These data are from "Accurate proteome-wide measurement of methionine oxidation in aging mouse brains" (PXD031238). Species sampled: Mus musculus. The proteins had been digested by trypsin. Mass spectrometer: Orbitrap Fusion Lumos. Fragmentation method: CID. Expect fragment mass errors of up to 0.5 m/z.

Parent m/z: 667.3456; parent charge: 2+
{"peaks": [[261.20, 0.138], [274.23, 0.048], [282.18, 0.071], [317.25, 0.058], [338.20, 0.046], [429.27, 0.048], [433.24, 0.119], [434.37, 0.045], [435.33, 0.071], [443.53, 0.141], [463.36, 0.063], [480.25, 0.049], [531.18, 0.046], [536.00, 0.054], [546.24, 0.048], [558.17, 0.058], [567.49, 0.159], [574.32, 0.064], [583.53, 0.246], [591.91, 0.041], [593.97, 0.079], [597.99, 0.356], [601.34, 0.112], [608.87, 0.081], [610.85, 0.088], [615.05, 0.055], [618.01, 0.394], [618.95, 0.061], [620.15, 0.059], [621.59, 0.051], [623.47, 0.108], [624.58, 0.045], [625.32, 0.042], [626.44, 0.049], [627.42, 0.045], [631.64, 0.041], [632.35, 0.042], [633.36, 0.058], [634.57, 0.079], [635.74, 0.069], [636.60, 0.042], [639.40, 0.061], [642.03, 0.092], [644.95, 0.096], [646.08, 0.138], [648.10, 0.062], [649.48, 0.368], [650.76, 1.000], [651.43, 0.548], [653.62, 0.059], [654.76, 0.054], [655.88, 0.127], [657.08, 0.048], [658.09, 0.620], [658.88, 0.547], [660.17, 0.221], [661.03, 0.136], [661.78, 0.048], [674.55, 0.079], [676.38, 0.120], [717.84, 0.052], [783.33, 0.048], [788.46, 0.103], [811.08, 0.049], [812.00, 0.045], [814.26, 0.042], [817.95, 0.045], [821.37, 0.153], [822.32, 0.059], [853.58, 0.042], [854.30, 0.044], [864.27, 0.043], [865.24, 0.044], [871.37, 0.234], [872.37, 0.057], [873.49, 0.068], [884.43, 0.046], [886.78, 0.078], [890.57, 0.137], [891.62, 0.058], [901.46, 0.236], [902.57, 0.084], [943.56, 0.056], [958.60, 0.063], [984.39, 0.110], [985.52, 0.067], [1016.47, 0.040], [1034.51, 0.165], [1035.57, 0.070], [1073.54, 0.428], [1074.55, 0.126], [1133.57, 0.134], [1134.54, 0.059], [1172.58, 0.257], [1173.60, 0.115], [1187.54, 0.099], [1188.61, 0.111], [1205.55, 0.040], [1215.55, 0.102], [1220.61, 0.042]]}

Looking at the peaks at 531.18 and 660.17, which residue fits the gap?
gap=128.99; residue=glutamate (E); residue mass=129.04

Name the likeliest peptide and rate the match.
RFQVEQIGDNK [high, 99%]

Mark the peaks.
y2+ 261.20, y4+ 433.24, y5+ 546.24, b4+ 531.18, b5+ 660.17, b6+ 788.46, b7+ 901.46, b8+ 958.60, b9+ 1073.54, b10+ 1187.54, precursor-H2O++ 658.09, y4+ 13C 434.37, b9+ 13C 1074.55

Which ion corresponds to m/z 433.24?
The ion y4+ accounts for m/z 433.24: the last 4 residues (GDNK), charge 1+.